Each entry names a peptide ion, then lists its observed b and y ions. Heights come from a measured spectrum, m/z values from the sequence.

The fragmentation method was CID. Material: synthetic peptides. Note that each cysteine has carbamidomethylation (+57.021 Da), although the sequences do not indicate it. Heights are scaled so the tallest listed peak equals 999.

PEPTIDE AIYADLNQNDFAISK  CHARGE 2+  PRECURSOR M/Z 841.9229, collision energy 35
347.23 (I=130) [y3]
348.19 (I=110) [b3]
418.27 (I=150) [y4]
419.23 (I=80) [b4]
461.74 (I=10) [y8++]
534.26 (I=120) [b5]
565.33 (I=190) [y5]
575.30 (I=10) [y10++]
632.81 (I=20) [y11++]
647.34 (I=230) [b6]
668.33 (I=50) [y12++]
680.36 (I=140) [y6]
749.86 (I=959) [y13++]
761.38 (I=170) [b7]
794.40 (I=300) [y7]
806.40 (I=60) [y14++]
889.44 (I=130) [b8]
922.46 (I=340) [y8]
1003.48 (I=50) [b9]
1036.51 (I=999) [y9]
1118.51 (I=140) [b10]
1149.59 (I=350) [y10]
1264.62 (I=480) [y11]
1265.58 (I=290) [b11]
1335.65 (I=250) [y12]
1336.62 (I=270) [b12]
1449.70 (I=500) [b13]
1498.72 (I=30) [y13]
1536.73 (I=70) [b14]

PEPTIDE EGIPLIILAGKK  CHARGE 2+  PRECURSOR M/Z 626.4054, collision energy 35
187.07 (I=30) [b2]
300.16 (I=60) [b3]
332.23 (I=20) [y3]
403.27 (I=30) [y4]
476.83 (I=999) [y9++]
510.29 (I=20) [b5]
516.35 (I=40) [y5]
533.37 (I=30) [y10++]
561.88 (I=90) [y11++]
629.43 (I=30) [y6]
742.52 (I=80) [y7]
855.60 (I=30) [y8]
920.58 (I=10) [b9]
952.66 (I=719) [y9]
1105.70 (I=10) [b11]
1122.76 (I=30) [y11]

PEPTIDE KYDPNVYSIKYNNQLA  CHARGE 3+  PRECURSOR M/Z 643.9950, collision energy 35
203.14 (I=20) [y2]
359.18 (I=10) [b6++]
407.19 (I=10) [b3]
440.71 (I=30) [b7++]
445.24 (I=30) [y4]
484.23 (I=30) [b8++]
540.77 (I=30) [b9++]
559.28 (I=20) [y5]
604.82 (I=50) [b10++]
607.31 (I=10) [y10++]
618.29 (I=20) [b5]
686.35 (I=40) [b11++]
717.36 (I=40) [b6]
722.35 (I=30) [y6]
743.37 (I=120) [b12++]
800.39 (I=60) [b13++]
850.44 (I=30) [y7]
864.42 (I=999) [b14++]
880.42 (I=20) [b7]
920.97 (I=40) [b15++]
967.45 (I=10) [b8]
1080.54 (I=20) [b9]

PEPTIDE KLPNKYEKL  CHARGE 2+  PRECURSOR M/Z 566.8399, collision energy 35
242.19 (I=130) [b2]
260.20 (I=50) [y2]
389.24 (I=20) [y3]
437.25 (I=60) [b7++]
446.25 (I=290) [y7++]
453.28 (I=10) [b4]
501.29 (I=579) [b8++]
502.79 (I=260) [y8++]
552.30 (I=40) [y4]
581.38 (I=20) [b5]
680.40 (I=20) [y5]
744.44 (I=20) [b6]
794.44 (I=20) [y6]
873.48 (I=170) [b7]
891.49 (I=999) [y7]
1004.58 (I=150) [y8]

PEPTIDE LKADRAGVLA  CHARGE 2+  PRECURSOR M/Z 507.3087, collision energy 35
203.14 (I=60) [y2]
242.19 (I=110) [b2]
313.22 (I=20) [b3]
406.24 (I=200) [b8++]
428.25 (I=40) [b4]
430.27 (I=10) [y5]
450.77 (I=270) [y9++]
462.78 (I=999) [b9++]
584.35 (I=40) [b5]
586.37 (I=70) [y6]
655.39 (I=30) [b6]
701.39 (I=90) [y7]
712.41 (I=30) [b7]
772.43 (I=859) [y8]
811.48 (I=220) [b8]